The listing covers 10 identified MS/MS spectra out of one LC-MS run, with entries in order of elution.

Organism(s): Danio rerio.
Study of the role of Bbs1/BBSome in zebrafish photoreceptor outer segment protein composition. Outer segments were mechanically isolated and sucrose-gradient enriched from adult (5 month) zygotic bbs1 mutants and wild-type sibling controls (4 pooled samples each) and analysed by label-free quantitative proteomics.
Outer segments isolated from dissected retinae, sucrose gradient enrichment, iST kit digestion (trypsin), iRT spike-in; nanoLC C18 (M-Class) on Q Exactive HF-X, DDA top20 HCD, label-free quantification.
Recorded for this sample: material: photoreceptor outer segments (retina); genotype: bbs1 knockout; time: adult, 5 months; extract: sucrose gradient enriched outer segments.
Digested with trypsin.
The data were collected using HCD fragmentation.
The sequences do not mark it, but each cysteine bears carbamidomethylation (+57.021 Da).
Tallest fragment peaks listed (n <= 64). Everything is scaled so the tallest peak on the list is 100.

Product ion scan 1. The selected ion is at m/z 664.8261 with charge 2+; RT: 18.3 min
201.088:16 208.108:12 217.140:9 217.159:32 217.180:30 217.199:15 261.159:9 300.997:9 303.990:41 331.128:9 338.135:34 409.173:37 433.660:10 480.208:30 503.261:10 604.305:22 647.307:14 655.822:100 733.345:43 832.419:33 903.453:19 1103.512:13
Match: QPEAAVETNQNK (confidence 0.99)
Error: +0.6 ppm
Explained intensity: 69%
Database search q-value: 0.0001
Protein: Plasma membrane calcium-transporting ATPase 3b isoform X1 (atp2b3b, A0AC58IK22)
Ion assignments:
201.088 internal-EA
208.108 b2-H2O+
261.159 y2+
338.135 b3-NH3+
409.173 b4-NH3+
480.208 b5-NH3+
503.261 y4+
604.305 y5+
655.822 precursor-H2O++
733.345 y6+
832.419 y7+
903.453 y8+
1103.512 y10+

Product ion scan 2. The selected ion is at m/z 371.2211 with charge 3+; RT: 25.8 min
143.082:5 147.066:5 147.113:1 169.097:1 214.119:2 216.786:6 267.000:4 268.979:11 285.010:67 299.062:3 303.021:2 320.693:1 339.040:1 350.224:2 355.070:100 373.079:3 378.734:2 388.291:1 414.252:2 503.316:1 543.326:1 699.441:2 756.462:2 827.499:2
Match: AAAAAGPVDIKK (confidence 0.90)
Error: +1.6 ppm
Explained intensity: 10%
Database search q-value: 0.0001
Protein: Regulator of G-protein signaling 9a isoform X1 (rgs9a, A0AC58IZN6)
Ion assignments:
143.082 b2+
147.113 y1+
214.119 b3+
350.224 y6++
378.734 y7++
388.291 y3+
414.252 y8++
503.316 y4+
699.441 y6+
756.462 y7+
827.499 y8+

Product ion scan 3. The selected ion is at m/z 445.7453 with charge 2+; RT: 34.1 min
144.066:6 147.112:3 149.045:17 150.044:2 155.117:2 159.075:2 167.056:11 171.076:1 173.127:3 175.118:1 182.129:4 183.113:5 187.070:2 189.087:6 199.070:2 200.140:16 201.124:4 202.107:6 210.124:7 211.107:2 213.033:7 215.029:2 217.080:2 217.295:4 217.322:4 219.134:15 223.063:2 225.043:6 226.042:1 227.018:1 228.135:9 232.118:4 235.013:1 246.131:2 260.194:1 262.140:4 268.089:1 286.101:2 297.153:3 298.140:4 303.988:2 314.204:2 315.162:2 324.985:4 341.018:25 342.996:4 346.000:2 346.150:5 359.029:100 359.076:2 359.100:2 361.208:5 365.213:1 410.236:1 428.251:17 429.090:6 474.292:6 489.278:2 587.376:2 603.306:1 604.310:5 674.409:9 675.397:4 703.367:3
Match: DTSIIVDK (confidence 0.90)
Error: +0.4 ppm
Explained intensity: 10%
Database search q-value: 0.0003
Protein: Interphotoreceptor matrix proteoglycan 2 (impg2b, A0A8M3B5Q4)
Ion assignments:
147.112 y1+
189.087 a2+
199.070 b2-H2O+
217.080 b2+
262.140 y2+
286.101 b3-H2O+
361.208 y3+
474.292 y4+
587.376 y5+
674.409 y6+

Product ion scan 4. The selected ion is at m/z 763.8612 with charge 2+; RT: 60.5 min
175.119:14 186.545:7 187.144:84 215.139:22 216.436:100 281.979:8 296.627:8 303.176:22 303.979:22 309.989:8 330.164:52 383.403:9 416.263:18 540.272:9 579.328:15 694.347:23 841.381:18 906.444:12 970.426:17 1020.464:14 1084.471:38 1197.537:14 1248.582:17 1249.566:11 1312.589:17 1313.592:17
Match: TLDLNEM(ox)DYIQR (confidence 0.99)
Error: -0.3 ppm
Explained intensity: 67%
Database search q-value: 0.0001
Protein: 28S ribosomal protein S36, mitochondrial (kgd4, A8WHV7)
Ion assignments:
175.119 y1+
187.144 a2+
215.139 b2+
303.176 y2+
330.164 b3+
416.263 y3+
540.272 b5-NH3+
579.328 y4+
694.347 y5+
841.381 y6+
970.426 y7+
1084.471 y8+
1197.537 y9+
1248.582 y10-CH4SO+
1312.589 y10+
1313.592 y10+ isotope

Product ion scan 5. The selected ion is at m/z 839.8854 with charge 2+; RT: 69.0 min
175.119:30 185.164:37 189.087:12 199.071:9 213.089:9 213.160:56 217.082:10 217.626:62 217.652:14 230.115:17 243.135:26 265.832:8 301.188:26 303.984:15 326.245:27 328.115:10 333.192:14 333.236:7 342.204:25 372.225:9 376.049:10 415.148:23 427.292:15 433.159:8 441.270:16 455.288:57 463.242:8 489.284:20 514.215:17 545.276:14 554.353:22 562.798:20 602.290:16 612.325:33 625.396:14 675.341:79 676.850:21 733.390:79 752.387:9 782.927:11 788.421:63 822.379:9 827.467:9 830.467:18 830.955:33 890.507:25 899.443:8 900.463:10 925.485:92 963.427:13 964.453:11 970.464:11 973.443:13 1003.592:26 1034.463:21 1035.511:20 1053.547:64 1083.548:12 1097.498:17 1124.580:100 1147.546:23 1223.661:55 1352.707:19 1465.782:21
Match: DTESVIADM(ox)VGPDWK (confidence 0.90)
Error: +0.4 ppm
Explained intensity: 13%
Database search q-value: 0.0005
Protein: Dynamin-like GTPase OPA1, mitochondrial (opa1, Q5U3A7)
Ion assignments:
189.087 a2+
199.071 b2-H2O+
217.082 b2+
328.115 b3-H2O+
333.192 y2+
415.148 b4-H2O+
433.159 b4+
514.215 b5-H2O+
545.276 y4+
602.290 y5+
963.427 y8+
970.464 y9-CH4SO+
1034.463 y9+
1083.548 y10-CH4SO+
1147.546 y10+

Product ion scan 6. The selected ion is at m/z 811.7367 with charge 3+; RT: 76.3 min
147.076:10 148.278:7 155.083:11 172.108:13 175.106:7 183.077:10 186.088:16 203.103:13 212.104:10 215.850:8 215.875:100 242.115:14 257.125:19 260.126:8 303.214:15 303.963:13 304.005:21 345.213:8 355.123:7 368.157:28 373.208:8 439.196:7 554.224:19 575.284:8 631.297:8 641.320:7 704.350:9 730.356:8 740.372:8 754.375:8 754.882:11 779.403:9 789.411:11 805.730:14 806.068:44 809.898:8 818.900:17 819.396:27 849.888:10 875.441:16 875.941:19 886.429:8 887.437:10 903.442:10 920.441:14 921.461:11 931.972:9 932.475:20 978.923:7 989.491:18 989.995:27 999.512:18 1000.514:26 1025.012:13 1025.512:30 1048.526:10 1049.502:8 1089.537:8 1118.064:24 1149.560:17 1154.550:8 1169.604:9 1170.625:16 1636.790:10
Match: QAGQADLIETSGLTQMEEIDRK (confidence 0.99)
Error: +1.2 ppm
Explained intensity: 45%
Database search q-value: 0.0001
Protein: Kinectin 1 (ktn1, E7F049)
Ion assignments:
172.108 a2+
183.077 b2-NH3+
257.125 b3+
303.214 y2+
368.157 b4-NH3+
439.196 b5-NH3+
554.224 b6-NH3+
575.284 y9++
754.375 y13++
754.882 y13++ isotope
779.403 b8-H2O+
789.411 y6+
805.730 precursor-H2O+++
806.068 precursor-NH3+++
809.898 y14-H2O++
818.900 y14++
819.396 y14++ isotope
875.441 y15++
875.941 y15++ isotope
931.972 y16++
989.491 y17++
989.995 y17++ isotope
1025.012 y18++
1025.512 y18++ isotope
1149.560 y9+
1636.790 y14+

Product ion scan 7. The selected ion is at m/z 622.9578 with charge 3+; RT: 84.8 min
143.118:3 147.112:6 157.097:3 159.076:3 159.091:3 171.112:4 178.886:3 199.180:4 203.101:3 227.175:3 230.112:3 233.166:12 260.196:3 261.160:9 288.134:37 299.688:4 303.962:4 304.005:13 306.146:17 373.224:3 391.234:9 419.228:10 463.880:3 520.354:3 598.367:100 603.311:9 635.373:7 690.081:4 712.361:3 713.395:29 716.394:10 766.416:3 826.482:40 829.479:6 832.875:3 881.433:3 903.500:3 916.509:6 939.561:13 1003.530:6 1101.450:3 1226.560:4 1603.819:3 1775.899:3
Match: TTGPHFTDEDMDLFLK (confidence 0.90)
Error: +0.5 ppm
Explained intensity: 9%
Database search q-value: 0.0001
Protein: Rod cGMP-specific 3',5'-cyclic phosphodiesterase subunit beta isoform X1 (pde6b, A0AC58IAR7)
Ion assignments:
147.112 y1+
203.101 b2+
260.196 y2+
520.354 y4+
635.373 y5+
766.416 y6+
832.875 y14++
881.433 y7+
1101.450 b10+
1226.560 y10+

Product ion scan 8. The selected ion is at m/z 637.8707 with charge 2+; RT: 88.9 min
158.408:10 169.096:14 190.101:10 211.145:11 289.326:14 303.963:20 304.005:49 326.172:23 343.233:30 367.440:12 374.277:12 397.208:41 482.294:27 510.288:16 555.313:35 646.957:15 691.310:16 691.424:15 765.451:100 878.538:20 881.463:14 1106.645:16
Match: APLDIPIPDPVK (confidence 0.90)
Error: -1.1 ppm
Explained intensity: 64%
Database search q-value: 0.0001
Protein: Proteasome activator complex subunit 1 (psme1, Q9PTH5)
Ion assignments:
169.096 b2+
211.145 internal-PL
326.172 internal-PLD
343.233 y3+
397.208 b4+
482.294 a5+
510.288 b5+
555.313 y5+
765.451 y7+
878.538 y8+
1106.645 y10+

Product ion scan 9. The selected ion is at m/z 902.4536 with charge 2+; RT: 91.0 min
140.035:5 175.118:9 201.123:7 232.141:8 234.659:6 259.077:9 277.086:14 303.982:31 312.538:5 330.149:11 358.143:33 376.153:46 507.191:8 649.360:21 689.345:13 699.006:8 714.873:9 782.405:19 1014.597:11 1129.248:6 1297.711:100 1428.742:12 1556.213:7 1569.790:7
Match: EM(ox)VMPGEDTAVNLILR (confidence 0.90)
Error: +1.1 ppm
Explained intensity: 67%
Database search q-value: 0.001
Protein: Elongation factor Tu (tufm, Q5BJ17)
Ion assignments:
175.118 y1+
259.077 b2-H2O+
277.086 b2+
358.143 b3-H2O+
376.153 b3+
507.191 b4+
649.360 y12++
714.873 y13++
1014.597 y9+
1297.711 y12+
1428.742 y13+

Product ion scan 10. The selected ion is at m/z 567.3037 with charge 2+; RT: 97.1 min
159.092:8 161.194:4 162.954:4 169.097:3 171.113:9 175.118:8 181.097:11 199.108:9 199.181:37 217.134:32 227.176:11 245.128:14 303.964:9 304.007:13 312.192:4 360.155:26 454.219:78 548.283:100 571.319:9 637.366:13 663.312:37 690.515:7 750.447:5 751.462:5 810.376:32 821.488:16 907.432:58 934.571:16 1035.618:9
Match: LLPFDPFER (confidence 0.99)
Error: +1.0 ppm
Explained intensity: 74%
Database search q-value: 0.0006
Protein: Glutathione S-transferase omega (gsto1, Q6DHK5)
Ion assignments:
175.118 y1+
199.181 a2+
217.134 internal-PF-CO
227.176 b2+
245.128 internal-PF
360.155 internal-PFD
454.219 y7++
548.283 y4+
663.312 y5+
810.376 y6+
907.432 y7+